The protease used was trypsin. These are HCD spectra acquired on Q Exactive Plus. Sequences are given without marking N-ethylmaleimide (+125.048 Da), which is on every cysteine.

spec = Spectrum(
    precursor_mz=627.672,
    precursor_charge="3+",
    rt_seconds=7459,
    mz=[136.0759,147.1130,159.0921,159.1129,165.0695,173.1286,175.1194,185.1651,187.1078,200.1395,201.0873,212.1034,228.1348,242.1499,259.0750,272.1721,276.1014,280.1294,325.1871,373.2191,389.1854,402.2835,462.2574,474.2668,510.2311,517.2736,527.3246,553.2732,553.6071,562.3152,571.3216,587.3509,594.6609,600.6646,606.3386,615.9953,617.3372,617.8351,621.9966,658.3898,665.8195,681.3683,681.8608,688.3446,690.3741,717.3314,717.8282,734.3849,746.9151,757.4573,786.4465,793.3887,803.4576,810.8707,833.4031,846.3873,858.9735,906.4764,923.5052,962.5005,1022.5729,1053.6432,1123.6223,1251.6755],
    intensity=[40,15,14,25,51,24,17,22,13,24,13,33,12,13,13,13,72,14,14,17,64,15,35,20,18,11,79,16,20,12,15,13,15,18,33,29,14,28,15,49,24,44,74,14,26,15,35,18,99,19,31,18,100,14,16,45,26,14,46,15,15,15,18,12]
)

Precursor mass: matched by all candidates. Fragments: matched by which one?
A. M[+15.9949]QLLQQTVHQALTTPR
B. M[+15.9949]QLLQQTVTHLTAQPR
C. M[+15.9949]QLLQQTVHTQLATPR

Answer A: M[+15.9949]QLLQQTVHQALTTPR.

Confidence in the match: very high, 99%
Annotated peaks: y1 (175.1194), y2 (272.1721), y3 (373.2191), y4 (474.2668), y5 (587.3509), y6 (658.3898), y7 (786.4465), y8 (923.5052), y8^2+ (462.2574), y9 (1022.5729), y10 (1123.6223), y10^2+ (562.3152), y11 (1251.6755), y12^2+ (690.3741), y13^2+ (746.9151), y14^2+ (803.4576), b2 (276.1014), b3 (389.1854), y8-NH3 (906.4764), y11-H2O^2+ (617.3372), y11-NH3^2+ (617.8351), y12-H2O^2+ (681.3683), y12-NH3^2+ (681.8608), y15-NH3^2+ (858.9735), b2-CH4SO (212.1034), b2-NH3 (259.0750), b3-CH4SO (325.1871), precursor-CH4SO^3+ (606.3386), precursor-NH3^3+ (621.9966), internal-QL (242.1499)